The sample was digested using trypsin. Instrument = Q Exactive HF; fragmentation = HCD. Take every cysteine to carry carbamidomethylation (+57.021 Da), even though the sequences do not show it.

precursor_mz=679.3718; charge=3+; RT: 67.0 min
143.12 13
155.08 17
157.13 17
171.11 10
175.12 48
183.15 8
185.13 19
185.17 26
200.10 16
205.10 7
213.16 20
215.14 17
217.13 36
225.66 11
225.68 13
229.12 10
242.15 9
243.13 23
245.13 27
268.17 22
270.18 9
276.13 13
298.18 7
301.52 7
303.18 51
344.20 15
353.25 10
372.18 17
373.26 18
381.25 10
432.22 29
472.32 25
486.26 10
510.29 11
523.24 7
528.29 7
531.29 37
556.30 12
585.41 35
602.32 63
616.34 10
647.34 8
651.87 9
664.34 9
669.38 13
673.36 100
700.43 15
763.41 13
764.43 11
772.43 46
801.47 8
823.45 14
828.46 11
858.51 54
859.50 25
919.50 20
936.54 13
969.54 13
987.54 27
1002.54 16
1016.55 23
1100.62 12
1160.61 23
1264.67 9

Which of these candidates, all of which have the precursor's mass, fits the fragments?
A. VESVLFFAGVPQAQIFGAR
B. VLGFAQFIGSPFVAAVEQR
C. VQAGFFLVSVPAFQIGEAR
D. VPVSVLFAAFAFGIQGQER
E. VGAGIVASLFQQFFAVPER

B fits best. Ion matches (b and y): 4 for A, 15 for B, 4 for C, 3 for D and 1 for E.

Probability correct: 0.99
Matched peaks:
* 143.12 = internal LG-CO
* 171.11 = internal LG
* 175.12 = y1
* 185.17 = a2
* 200.10 = internal AQ
* 205.10 = internal GF
* 213.16 = b2
* 217.13 = internal PF-CO
* 229.12 = internal VE
* 242.15 = internal VAA
* 245.13 = internal PF
* 270.18 = b3
* 276.13 = internal QF
* 303.18 = y2
* 344.20 = internal PFV
* 432.22 = y3
* 531.29 = y4
* 602.32 = y5
* 616.34 = b6
* 673.36 = y6
* 763.41 = b7
* 772.43 = y7
* 919.50 = y8
* 1002.54 = b10-H2O
* 1016.55 = y9
* 1160.61 = y11
* 1264.67 = b12